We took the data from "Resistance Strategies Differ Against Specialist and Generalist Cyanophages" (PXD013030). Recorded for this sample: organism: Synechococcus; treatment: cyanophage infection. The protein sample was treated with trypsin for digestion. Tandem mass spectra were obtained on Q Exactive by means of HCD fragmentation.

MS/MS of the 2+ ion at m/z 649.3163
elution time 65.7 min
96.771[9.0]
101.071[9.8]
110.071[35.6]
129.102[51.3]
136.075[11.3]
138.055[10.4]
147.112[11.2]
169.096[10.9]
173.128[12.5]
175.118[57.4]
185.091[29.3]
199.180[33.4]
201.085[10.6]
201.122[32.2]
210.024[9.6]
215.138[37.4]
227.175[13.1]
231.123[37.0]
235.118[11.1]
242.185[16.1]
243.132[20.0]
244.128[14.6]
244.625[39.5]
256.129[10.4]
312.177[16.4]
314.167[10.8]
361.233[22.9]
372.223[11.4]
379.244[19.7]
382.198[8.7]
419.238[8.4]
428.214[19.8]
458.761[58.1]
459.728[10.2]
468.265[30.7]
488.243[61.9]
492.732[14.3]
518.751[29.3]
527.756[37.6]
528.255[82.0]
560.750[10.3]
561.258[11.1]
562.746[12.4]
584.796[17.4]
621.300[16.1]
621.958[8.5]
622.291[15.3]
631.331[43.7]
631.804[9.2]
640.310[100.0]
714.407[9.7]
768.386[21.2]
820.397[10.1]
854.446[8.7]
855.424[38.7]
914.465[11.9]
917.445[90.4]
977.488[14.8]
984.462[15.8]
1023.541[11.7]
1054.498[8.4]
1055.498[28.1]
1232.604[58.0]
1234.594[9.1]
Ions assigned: 175.118 [y1] | 312.177 [y2] | 468.265 [y4] | 631.331 [y5] | 768.386 [y6] | 855.424 [y7] | 428.214 [y7^2] | 984.462 [y8] | 492.732 [y8^2] | 1055.498 [y9] | 528.255 [y9^2] | 584.796 [y10^2] | 243.132 [b2] | 314.167 [b3] | 215.138 [a2] | 640.310 [precursor-18^2] | 110.071 [H immonium] | 136.075 [Y immonium]
Candidate: ELAESHYGVHR
Confidence in the match: 99%
Modified residues: none | Molecular formula: C56H84N18O18 | Theoretical neutral mass: 1296.6211 Da | Precursor mass error: -2.3 ppm | Share of listed intensity explained: 39% | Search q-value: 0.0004